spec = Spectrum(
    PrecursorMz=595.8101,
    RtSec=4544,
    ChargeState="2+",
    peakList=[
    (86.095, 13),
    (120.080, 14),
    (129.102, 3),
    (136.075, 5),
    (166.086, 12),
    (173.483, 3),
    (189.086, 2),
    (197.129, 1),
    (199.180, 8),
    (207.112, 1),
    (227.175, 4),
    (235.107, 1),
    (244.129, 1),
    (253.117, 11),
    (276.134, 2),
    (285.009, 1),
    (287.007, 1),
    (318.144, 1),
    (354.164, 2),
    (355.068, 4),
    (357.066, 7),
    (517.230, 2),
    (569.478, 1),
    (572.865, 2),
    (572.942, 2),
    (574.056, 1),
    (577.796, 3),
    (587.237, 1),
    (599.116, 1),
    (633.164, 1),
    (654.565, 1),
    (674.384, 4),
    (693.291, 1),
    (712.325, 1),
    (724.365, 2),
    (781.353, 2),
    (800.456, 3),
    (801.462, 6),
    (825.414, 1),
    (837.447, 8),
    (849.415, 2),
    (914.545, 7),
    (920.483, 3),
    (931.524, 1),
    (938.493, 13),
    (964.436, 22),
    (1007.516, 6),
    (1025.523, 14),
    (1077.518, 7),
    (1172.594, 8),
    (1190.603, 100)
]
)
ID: ILDKGFYTSF (0.99)
Mods: none
Formula: C58H83N11O16
Calculated monoisotopic mass: 1189.6019 Da
Backbone bonds with an ion: 7 of 9
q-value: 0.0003
Protein: Beta/gamma crystallin domain-containing protein 1 (CRYBG1, Q9Y4K1)
Precursor neutral mass: 1189.606 Da
Residues whose order the peaks leave open: K4-F6
Fragment matches: [(1190.603, "prec"), (964.436, "y8"), (120.080, "Imm-F"), (1025.523, "b9"), (938.493, "b8"), (86.095, "Imm-L/I"), (166.086, "y1"), (253.117, "y2"), (837.447, "b7"), (199.180, "a2"), (1077.518, "y9"), (1007.516, "b9-H2O"), (136.075, "Imm-Y"), (227.175, "b2"), (674.384, "b6"), (920.483, "b8-H2O"), (849.415, "y7"), (189.086, "internal-TS"), (517.230, "y4"), (354.164, "y3"), (235.107, "y2-H2O"), (244.129, "internal-DK")]

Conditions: Material from Homo sapiens was analysed. Recorded for this sample: run type: fraction series; strain: SK-N-MC expressing HLA-A*02:01; material: cells; health: Ewing sarcoma; treatment: untreated; extract: HLA class I peptides (bb7.2 immunoprecipitation); fraction: 6. Digestion enzyme: none used. These spectra were measured on Orbitrap Fusion.